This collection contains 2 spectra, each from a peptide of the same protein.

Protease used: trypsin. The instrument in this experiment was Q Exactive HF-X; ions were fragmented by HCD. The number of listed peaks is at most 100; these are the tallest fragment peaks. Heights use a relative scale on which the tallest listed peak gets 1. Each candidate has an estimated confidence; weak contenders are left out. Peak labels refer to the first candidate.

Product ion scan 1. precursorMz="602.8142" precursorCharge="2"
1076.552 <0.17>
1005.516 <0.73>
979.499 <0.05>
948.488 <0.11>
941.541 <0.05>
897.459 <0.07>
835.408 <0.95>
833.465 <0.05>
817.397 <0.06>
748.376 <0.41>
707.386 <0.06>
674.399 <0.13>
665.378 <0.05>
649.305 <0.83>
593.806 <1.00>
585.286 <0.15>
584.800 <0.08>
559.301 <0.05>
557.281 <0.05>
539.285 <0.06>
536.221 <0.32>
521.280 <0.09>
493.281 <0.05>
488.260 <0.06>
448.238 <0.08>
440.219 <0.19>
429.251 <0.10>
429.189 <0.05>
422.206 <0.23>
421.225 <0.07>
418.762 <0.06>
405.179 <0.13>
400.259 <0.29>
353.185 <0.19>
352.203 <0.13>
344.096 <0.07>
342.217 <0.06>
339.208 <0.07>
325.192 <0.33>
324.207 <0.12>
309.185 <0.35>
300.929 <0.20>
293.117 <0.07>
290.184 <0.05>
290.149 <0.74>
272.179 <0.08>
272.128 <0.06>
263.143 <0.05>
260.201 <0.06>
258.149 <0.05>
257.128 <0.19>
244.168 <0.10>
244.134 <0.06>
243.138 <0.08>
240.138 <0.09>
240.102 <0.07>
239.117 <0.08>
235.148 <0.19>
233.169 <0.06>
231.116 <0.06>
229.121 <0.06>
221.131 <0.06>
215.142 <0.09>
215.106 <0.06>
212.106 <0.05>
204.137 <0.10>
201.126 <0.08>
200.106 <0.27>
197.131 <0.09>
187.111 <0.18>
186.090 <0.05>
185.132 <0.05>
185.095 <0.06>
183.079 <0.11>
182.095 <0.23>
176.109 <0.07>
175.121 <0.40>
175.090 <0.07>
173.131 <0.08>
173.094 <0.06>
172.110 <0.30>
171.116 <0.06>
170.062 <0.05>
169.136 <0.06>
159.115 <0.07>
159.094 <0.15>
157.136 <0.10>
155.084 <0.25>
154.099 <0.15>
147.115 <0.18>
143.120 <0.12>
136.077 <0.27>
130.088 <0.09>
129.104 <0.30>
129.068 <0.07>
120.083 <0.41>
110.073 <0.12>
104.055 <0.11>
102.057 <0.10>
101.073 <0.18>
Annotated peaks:
175.12: y1 +R
290.15: y2 +D
405.18: y3 +D
536.22: y4 +M
649.31: y5 +L
748.38: y6 +V
835.41: y7 +S
948.49: y8 +L
1005.52: y9 +G
1076.55: y10 +A
200.11: b2 +QA
257.13: b3 +G
817.40: y7-H2O
182.10: b2-H2O
183.08: b2-NH3
239.12: b3-H2O
240.10: b3-NH3
352.20: b4-H2O
353.19: b4-NH3
440.22: b5-NH3
539.29: b6-NH3
897.46: b9-H2O
101.07: a1
172.11: a2
593.81: precursor-H2O^2
129.07: internal-AG
143.12: internal-GL-CO
159.12: internal-SV-CO
171.12: internal-GL
173.13: internal-LS-CO
187.11: internal-SV
201.13: internal-LS
240.14: internal-GLS-H2O
258.15: internal-GLS
104.06: Imm-M
Best candidate: QAGLSVLMDDR, 0.99

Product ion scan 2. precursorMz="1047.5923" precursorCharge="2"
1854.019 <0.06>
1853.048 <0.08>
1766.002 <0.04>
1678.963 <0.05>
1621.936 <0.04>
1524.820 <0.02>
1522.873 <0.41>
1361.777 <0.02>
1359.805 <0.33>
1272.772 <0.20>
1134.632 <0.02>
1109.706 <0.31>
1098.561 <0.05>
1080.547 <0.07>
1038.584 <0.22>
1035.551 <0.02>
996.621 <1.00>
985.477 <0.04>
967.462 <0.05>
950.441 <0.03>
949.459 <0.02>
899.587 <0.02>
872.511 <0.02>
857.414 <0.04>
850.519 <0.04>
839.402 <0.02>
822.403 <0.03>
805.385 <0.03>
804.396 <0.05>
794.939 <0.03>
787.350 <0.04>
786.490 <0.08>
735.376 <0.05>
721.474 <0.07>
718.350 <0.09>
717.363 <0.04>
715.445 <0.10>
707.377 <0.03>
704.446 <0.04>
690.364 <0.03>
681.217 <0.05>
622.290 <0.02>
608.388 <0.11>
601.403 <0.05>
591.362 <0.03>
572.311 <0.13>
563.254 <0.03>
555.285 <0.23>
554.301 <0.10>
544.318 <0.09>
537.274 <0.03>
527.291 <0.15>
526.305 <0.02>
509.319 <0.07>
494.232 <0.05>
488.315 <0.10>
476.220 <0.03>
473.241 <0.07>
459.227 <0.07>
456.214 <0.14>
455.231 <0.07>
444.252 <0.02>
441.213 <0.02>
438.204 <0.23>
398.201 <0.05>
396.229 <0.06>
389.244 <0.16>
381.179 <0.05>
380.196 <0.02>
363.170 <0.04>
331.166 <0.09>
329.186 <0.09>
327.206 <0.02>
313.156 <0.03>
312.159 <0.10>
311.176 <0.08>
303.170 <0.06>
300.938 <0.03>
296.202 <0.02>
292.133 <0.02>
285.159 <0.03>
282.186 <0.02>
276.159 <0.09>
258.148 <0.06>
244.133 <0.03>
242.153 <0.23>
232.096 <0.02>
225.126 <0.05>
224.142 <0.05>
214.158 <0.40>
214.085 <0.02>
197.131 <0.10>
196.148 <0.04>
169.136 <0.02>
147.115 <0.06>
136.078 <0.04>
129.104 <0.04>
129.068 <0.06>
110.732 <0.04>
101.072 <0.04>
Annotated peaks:
147.12: y1 +K
276.16: y2 +E
389.24: y3 +I
488.32: y4 +V
601.40: y5 +L
715.45: y6 +N
996.62: y9 +PLA
1109.71: y10 +L
1272.77: y11 +Y
1359.81: y12 +S
1522.87: y13 +Y
1621.94: y14 +V
1678.96: y15 +G
1766.00: y16 +S
242.15: b2 +QI
329.19: b3 +S
473.24: b5 +SG
572.31: b6 +V
735.38: b7 +Y
822.40: b8 +S
985.48: b9 +Y
1098.56: b10 +L
129.10: y1-H2O
258.15: y2-H2O
224.14: b2-H2O
225.13: b2-NH3
311.18: b3-H2O
312.16: b3-NH3
455.23: b5-H2O
456.21: b5-NH3
554.30: b6-H2O
555.29: b6-NH3
717.36: b7-H2O
718.35: b7-NH3
804.40: b8-H2O
805.39: b8-NH3
967.46: b9-H2O
1080.55: b10-H2O
101.07: a1
214.16: a2
544.32: a6
707.38: a7
1038.58: precursor-H2O^2
214.09: internal-SSG-H2O
232.10: internal-SSG
244.13: internal-SGV
282.19: internal-PLA
327.21: internal-NLV
331.17: internal-SSGV
396.23: internal-PLAN
608.39: internal-PLANLV
136.08: Imm-Y
Best candidate: QISSGVYSYLPLANLVIEK, 0.99

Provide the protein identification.
Proline--tRNA ligase (proS, A0AAW9JR97, Carnobacterium maltaromaticum).

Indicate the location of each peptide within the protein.
QISSGVYSYLPLANLVIEK (34-52), QAGLSVLMDDR (498-508).

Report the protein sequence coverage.
The peptides include 30 of the 568 residues of the protein (5%).